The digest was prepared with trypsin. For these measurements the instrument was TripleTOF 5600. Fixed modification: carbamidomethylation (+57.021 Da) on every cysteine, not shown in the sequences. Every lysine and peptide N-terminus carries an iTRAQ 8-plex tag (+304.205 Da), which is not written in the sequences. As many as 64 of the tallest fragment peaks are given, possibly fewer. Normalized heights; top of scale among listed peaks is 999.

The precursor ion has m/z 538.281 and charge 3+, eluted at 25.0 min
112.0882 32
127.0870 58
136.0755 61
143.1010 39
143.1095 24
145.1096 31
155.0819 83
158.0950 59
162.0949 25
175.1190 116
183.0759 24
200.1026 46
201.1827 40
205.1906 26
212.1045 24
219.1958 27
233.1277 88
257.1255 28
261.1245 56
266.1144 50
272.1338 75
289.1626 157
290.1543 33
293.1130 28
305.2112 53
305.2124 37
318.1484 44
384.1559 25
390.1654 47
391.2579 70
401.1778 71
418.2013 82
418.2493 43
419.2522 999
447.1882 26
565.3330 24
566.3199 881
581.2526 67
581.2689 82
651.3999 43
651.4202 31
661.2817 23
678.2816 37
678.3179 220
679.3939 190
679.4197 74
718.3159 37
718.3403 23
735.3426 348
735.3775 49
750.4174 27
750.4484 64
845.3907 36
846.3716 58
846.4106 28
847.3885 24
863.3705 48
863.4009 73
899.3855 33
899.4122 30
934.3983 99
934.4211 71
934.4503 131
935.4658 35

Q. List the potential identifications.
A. NFIAQGPYENR
Reliability: firm
Could also be: none close

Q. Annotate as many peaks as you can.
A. 112.0882 = imm(R-NH3); 127.0870 = int GP-CO; 136.0755 = imm(Y); 155.0819 = int GP; 158.0950 = y1-NH3; 175.1190 = y1; 200.1026 = int AQ; 233.1277 = int PY-CO; 257.1255 = int AQG; 261.1245 = int PY; 272.1338 = y2-NH3; 289.1626 = y2; 293.1130 = int YE; 305.2124 = cleaved tag; 390.1654 = int PYE; 391.2579 = a1; 401.1778 = y3-NH3; 418.2013 = y3; 419.2522 = b1; 447.1882 = int GPYE; 566.3199 = b2; 581.2689 = y4; 651.4202 = a3; 661.2817 = y5-NH3; 678.3179 = y5; 679.4197 = b3; 718.3159 = y6-NH3; 735.3426 = y6; 750.4484 = b4; 845.3907 = y7-H2O; 846.3716 = y7-NH3; 863.4009 = y7; 934.4503 = y8

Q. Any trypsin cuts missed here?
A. There are none.

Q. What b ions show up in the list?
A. b1, b2, b3 and b4.

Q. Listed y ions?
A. y1, y2, y3, y4, y5, y6, y7 and y8.